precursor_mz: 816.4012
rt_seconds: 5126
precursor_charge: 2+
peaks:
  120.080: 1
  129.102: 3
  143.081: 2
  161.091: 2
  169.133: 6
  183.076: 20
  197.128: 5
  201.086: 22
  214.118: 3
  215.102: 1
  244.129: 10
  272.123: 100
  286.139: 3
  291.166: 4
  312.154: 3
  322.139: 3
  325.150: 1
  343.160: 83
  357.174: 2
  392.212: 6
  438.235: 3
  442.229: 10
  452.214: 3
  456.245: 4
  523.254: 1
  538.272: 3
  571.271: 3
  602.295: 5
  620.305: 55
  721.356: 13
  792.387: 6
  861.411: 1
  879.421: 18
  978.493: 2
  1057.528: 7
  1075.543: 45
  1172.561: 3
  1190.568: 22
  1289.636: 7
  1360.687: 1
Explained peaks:
291.166 → y3+
392.212 → y4+
523.254 → y5+
620.305 → y6+
721.356 → y7+
792.387 → y8+
879.421 → y9+
978.493 → y10+
1075.543 → y11+
538.272 → y11++
1190.568 → y12+
1289.636 → y13+
201.086 → b2+
272.123 → b3+
343.160 → b4+
442.229 → b5+
129.102 → y1-H2O+
602.295 → y6-H2O+
861.411 → y9-H2O+
1057.528 → y11-H2O+
1172.561 → y12-H2O+
183.076 → b2-H2O+
325.150 → b4-H2O+
244.129 → a3+
143.081 → internal AA
169.133 → internal PV-CO
197.128 → internal PV
214.118 → internal AAA
215.102 → internal VD
286.139 → internal AVD
312.154 → internal VDP
357.174 → internal AAVD
456.245 → internal PVSAT
Leading candidate: (+42.01)-SAAAVDPVSATPMTGSK, 99%
PTMs: acetylation on the N-terminus
Precursor mass error: +0.4 ppm
Matched intensity: 97%
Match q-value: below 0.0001
Precursor neutral mass: 1630.788 Da

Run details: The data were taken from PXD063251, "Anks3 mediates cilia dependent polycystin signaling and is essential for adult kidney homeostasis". Organism: Mus musculus. Experimental condition: strain: Pkd1 flox/flox; Pax8rtTA; TetOCre; material: primary kidney cell culture; extract: anti-Anks3 immunoprecipitate, 75 kDa gel band. Digestion: trypsin. These spectra were measured on Q Exactive Plus.